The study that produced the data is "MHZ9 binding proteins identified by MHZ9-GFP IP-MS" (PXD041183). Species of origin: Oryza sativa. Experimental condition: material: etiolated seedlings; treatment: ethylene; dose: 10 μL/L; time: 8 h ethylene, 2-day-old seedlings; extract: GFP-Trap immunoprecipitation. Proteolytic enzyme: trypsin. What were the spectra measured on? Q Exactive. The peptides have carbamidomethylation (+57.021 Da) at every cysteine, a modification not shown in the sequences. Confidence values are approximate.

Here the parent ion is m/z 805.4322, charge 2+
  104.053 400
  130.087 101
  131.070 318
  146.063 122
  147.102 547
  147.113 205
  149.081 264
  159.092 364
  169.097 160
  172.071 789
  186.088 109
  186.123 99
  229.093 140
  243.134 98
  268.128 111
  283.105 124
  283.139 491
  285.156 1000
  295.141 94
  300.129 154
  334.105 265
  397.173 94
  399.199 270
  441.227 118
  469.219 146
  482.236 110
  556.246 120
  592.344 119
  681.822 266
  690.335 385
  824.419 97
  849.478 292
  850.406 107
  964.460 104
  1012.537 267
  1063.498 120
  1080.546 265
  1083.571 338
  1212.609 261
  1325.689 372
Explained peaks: 147.11: y1, 592.34: y5, 849.48: y8, 1012.54: y9, 1083.57: y10, 1212.61: y11, 1325.69: y12, 172.07: b2, 285.16: b3, 130.09: y1-NH3, 268.13: b3-NH3
Candidates: {"NGILEAYSGILQGFK": "99%"}
Modified residues: none
Precursor mass error: -0.8 ppm
Bonds covered: 8 of 14
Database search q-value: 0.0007
Species: Oryza sativa
Residues whose order the peaks leave open: N1-G2, S8-I10, L11-F14